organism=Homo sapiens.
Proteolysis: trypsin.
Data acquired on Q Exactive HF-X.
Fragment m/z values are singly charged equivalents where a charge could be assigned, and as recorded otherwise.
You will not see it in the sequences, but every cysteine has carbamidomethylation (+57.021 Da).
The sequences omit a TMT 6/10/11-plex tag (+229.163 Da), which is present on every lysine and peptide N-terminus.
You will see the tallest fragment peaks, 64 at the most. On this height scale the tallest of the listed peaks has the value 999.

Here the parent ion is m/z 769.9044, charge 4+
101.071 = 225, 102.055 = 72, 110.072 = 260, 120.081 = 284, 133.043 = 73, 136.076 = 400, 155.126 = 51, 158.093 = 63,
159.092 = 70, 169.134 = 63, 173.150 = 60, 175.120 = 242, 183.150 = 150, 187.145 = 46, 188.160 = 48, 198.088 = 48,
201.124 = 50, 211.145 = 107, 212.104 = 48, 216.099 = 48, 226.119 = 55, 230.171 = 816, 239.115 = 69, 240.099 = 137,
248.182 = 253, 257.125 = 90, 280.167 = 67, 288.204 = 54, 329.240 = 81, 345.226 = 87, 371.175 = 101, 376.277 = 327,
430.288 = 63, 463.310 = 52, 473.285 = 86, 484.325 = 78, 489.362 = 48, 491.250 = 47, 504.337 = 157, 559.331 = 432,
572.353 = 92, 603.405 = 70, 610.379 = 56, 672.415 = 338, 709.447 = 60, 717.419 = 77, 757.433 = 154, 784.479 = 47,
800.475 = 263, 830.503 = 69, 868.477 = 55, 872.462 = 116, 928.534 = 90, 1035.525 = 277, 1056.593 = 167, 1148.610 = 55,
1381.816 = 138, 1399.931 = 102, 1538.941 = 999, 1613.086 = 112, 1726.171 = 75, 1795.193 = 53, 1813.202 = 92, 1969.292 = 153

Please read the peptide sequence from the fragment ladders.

Precursor (4+) at m/z 769.9044: neutral mass 3075.588 Da.

Series: y; read from: C-terminus; start: water plus a proton (19.018):
y1 175.120: +156.102 = R
y2 288.204: +113.084 = L/I
y3 345.226: +57.022 = G
y4 473.285: +128.059 = Q
y5 572.353: +99.068 = V
y7 757.433: +185.080 = possibly A + N, or G + Q (order not shown)
y8 872.462: +115.029 = D
y9 1035.525: +163.063 = Y
y10 1148.610: +113.085 = L/I
The whole peptide (MH+) lies 1927.99 above the last y ion, matching an unassigned stretch

Starting from a proton (1.007), the b series reads from the N-terminus:
b1 329.240: +328.233 = V with the terminal +229.16
b2 430.288: +101.048 = T
b3 559.331: +129.043 = E
b4 672.415: +113.084 = L/I
b5 800.475: +128.060 = Q
b6 928.534: +128.059 = Q
b7 1056.593: +128.059 = Q

b 1056.593 plus y 1148.610 differs from the neutral mass plus two protons by 872.40 = an unassigned stretch

Reading, N- to C-terminus: VTELQQQ<872.40>LYD<185.080>VQGLR (unresolved stretches are given as masses). L is written for L/I.

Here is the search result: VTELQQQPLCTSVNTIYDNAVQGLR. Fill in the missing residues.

PLC(+57.02)TSVNT weighs 872.406, for the gap of 872.40.
NA weighs 185.080, for the gap of 185.080.
Whole peptide: calculated 3075.586 Da, measured 3075.588.

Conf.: 99%
Fragment ions:
Q immonium	101.071
E immonium	102.055
C(cam) immonium	133.043
Y immonium	136.076
y(1)-NH3	158.093
y(1)	175.120
cleaved tag	230.171
y(2)	288.204
b(1)	329.240
y(3)	345.226
int. PLC	371.175
b(2)	430.288
y(4)	473.285
b(3)	559.331
y(5)	572.353
b(4)	672.415
y(7)	757.433
b(5)	800.475
y(8)	872.462
b(6)	928.534
y(9)	1035.525
b(7)	1056.593
y(10)	1148.610